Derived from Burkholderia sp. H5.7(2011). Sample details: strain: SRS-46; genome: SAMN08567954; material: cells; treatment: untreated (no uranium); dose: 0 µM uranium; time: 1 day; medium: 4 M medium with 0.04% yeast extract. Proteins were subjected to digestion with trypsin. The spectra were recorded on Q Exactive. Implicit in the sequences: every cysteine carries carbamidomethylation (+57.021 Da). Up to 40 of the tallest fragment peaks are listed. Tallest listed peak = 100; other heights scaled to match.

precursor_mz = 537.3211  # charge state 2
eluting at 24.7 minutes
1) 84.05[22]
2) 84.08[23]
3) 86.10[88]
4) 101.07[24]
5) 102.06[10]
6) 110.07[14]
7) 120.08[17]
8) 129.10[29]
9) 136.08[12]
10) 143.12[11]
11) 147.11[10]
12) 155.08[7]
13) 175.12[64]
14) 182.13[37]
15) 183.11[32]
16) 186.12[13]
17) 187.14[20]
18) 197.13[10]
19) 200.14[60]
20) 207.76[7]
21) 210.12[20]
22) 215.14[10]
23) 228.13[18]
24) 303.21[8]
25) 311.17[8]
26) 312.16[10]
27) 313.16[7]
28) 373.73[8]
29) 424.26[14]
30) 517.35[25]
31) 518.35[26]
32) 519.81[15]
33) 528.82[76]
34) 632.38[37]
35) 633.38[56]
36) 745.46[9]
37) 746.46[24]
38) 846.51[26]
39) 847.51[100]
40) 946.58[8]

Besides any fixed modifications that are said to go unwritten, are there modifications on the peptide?
No modifications to list.

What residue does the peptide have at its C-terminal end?
That is arginine (R).

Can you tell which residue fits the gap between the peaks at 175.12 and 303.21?
The gap comes to 128.09. The residue that fits is lysine (K), residue mass 128.09.

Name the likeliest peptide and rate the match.
QVTIDTIKR, very high, 99%

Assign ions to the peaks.
84.05 -> imm Q-NH3; 84.08 -> imm K-NH3; 86.10 -> imm L/I; 101.07 -> a1+; 175.12 -> y1+; 187.14 -> internal-TI-CO; 197.13 -> internal-TI-H2O; 200.14 -> a2+; 210.12 -> b2-H2O+; 215.14 -> internal-TI; 228.13 -> b2+; 303.21 -> y2+; 311.17 -> b3-H2O+; 312.16 -> b3-NH3+; 424.26 -> b4-H2O+; 517.35 -> y4+; 632.38 -> y5+; 745.46 -> y6+; 846.51 -> y7+